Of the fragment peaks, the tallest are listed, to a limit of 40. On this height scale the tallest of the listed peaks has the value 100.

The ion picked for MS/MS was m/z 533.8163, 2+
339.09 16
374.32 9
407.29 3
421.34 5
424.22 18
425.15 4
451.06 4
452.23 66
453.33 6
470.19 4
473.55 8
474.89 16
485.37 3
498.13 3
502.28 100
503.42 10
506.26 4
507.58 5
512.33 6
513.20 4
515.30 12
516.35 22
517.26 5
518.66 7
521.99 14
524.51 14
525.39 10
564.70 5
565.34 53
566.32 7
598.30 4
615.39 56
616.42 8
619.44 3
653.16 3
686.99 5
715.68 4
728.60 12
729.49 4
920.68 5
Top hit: [Gln->pyro-Glu]-QNLLIQNLK (confidence 99%)
Chemical formula: C48H83N13O14; Share of listed intensity explained: 69%; Backbone bonds with an ion: 5 of 8; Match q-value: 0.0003; Measured neutral mass: 1065.618 Da; Residues the ladder does not order: Q1-N2, N7-K9
Peak labels:
339.09 16 b3
374.32 9 y3
407.29 3 none
421.34 5 y7++
424.22 18 a4
425.15 4 none
451.06 4 none
452.23 66 b4
453.33 6 b4 13C
470.19 4 none
473.55 8 none
474.89 16 none
485.37 3 y4-NH3
498.13 3 none
502.28 100 y4
503.42 10 y4 13C
506.26 4 none
507.58 5 none
512.33 6 none
513.20 4 none
515.30 12 none
516.35 22 none
517.26 5 none
518.66 7 none
521.99 14 none
524.51 14 none
525.39 10 none
564.70 5 none
565.34 53 b5
566.32 7 b5 13C
598.30 4 y5-NH3
615.39 56 y5
616.42 8 y5 13C
619.44 3 none
653.16 3 none
686.99 5 none
715.68 4 none
728.60 12 y6
729.49 4 y6 13C
920.68 5 none

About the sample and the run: Derived from Clostridioides difficile 050-P50-2011. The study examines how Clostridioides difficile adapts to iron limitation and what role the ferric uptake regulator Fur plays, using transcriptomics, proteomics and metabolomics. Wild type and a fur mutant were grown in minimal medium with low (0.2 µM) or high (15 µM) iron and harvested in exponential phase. Conditions of this sample: material: cells (cytoplasmic proteome); genotype: wild type; treatment: high iron; dose: 15 µM iron; time: exponential growth phase; medium: Clostridium difficile minimal medium (CDMM). Proteins were proteolysed with trypsin. Acquisition: CID on LTQ Orbitrap Elite. Expect fragment mass errors of up to 0.5 m/z.